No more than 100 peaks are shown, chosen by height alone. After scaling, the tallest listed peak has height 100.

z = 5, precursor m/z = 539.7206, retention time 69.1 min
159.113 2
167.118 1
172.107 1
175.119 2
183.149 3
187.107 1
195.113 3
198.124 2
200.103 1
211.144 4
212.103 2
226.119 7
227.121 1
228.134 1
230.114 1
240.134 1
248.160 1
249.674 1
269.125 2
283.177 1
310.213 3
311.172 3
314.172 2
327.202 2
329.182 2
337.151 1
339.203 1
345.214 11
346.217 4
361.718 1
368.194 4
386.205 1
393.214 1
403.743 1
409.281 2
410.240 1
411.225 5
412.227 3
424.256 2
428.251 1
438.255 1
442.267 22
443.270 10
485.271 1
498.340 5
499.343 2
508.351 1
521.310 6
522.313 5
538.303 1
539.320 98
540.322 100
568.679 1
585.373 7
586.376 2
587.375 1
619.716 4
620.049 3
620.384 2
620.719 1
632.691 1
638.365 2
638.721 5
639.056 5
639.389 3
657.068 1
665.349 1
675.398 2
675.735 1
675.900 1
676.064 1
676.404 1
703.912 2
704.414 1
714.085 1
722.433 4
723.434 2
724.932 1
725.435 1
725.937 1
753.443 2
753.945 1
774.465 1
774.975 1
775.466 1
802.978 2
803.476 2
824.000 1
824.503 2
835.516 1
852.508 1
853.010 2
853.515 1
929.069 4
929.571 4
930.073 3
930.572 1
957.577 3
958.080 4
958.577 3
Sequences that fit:
1) (+57.02)-AASVVQPQPLVVVKEEKIHSPIIR	45%
2) AASVVQPQPLVVVK(+57.02)EEKIHSPIIR	20%
Neutral mass: 2693.567 Da
Annotated peaks, taking the likeliest candidate:
172.107 a2
175.119 y1
200.103 b2
249.674 y4^2
269.125 b3-H2O
310.213 int(PLV)
327.202 int(VVQ)
339.203 int(QPL)
361.718 y6^2
368.194 b4-H2O
386.205 b4
409.281 int(PLVV)
424.256 int(VVQP)
485.271 b5
498.340 y4
499.343 y4 M+1
508.351 int(PLVVV)
585.373 y5
586.376 y5 M+1
587.375 y5 M+2
619.716 y16^3
620.049 y16^3 M+1
620.384 y16^3 M+2
620.719 y16^3 M+3
675.398 y11^2
675.900 y11^2 M+1
676.404 y11^2 M+2
722.433 y6
723.434 y6 M+1
724.932 y12^2
725.435 y12^2 M+1
725.937 y12^2 M+2
774.465 y13^2
824.000 y14^2
824.503 y14^2 M+1
835.516 y7
929.069 y16^2
929.571 y16^2 M+1
930.073 y16^2 M+2
930.572 y16^2 M+3

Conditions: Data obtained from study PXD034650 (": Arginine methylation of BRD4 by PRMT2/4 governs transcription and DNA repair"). The sample was prepared from Homo sapiens. Sample details: strain: HEK293T; material: Myc-BRD4 immunoprecipitate gel band; genotype: overexpression of Myc-BRD4. The proteins underwent trypsin digestion. MS2 spectra: HCD, acquired on Orbitrap Fusion Lumos.